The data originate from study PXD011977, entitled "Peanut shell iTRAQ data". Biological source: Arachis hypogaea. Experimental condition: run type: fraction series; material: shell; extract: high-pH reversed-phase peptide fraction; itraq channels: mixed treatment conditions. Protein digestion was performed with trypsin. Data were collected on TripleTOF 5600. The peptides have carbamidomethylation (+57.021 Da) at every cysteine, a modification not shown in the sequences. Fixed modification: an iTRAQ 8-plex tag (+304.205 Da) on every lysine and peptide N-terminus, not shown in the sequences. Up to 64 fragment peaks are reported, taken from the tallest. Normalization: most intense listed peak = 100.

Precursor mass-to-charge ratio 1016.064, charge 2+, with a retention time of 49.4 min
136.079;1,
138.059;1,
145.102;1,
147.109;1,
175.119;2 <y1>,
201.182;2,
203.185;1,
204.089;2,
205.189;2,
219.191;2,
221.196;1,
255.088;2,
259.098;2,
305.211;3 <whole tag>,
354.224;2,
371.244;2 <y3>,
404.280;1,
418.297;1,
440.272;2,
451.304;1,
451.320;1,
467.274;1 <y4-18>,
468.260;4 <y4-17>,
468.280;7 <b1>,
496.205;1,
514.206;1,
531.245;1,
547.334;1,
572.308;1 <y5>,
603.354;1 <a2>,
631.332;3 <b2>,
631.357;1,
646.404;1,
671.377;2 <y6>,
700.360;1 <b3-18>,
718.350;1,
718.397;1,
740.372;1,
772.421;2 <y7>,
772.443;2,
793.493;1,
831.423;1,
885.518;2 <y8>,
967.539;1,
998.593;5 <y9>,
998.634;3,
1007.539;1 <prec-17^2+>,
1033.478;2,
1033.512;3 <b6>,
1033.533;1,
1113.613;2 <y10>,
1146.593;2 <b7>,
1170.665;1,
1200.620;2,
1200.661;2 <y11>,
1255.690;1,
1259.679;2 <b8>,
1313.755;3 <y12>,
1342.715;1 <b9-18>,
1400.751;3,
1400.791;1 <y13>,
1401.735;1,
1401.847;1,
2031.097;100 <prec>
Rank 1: YYSLSDLLTVSNPVR (near certain)
Mods: only the fixed ones | Share of listed intensity explained: 72% | Cleavages seen: 12 of 14 | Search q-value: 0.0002 | Neutral mass: 2030.113 Da | Order taken from the database: S11-N12, P13-V14